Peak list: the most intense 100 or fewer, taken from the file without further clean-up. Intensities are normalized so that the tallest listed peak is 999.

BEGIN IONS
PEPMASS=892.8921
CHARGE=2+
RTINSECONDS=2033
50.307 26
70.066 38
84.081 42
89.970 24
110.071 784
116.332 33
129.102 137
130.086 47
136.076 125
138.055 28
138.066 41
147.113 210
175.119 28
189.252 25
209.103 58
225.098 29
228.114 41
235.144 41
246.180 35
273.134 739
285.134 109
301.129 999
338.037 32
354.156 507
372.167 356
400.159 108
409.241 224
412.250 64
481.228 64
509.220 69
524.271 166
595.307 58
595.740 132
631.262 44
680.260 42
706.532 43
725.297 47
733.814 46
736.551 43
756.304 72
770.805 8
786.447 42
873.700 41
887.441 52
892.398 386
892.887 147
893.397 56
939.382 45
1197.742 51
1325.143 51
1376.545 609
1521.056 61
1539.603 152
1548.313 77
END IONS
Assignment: HYAHTDC(pam)PGHADYVK
Confidence: 99%
Modifications: propionamide on C7 | Error: -2.2 ppm | Bonds covered: 9 of 14 | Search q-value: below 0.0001 | Protein's organism: Homo sapiens | Residues the ladder does not order: H1-Y2, T5-D6, C7-H10
Interpreted peaks:
- imm. P, 70.066
- imm. K-NH3, 84.081
- imm. H, 110.071
- y1-H2O+, 129.102
- y1-NH3+, 130.086
- imm. Y, 136.076
- y1+, 147.113
- int. AH, 209.103
- y2+, 246.180
- a2+, 273.134
- b2+, 301.129
- b3-H2O+, 354.156
- b3+, 372.167
- y3+, 409.241
- a4+, 481.228
- b4+, 509.220
- y4+, 524.271
- y5+, 595.307
- b10++, 595.740
- b11++, 631.262
- b6+, 725.297
- precursor++, 892.887
- b12+, 1376.545
- b13+, 1539.603

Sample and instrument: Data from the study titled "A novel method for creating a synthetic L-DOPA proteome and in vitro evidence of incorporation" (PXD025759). Origin (species): Homo sapiens. SH-SY5Y pellets lysed in urea/thiourea/C7BzO, reduced (TCEP), acrylamide-alkylated, trypsin digested, C18 cleaned; pooled digest reacted with tyrosinase (borate, ascorbate, hydroxylamine, 30 °C 4 h), 3 kDa filtered; nanoLC C18 140 min, Q Exactive Plus DDA top12. Cleavage enzyme: trypsin.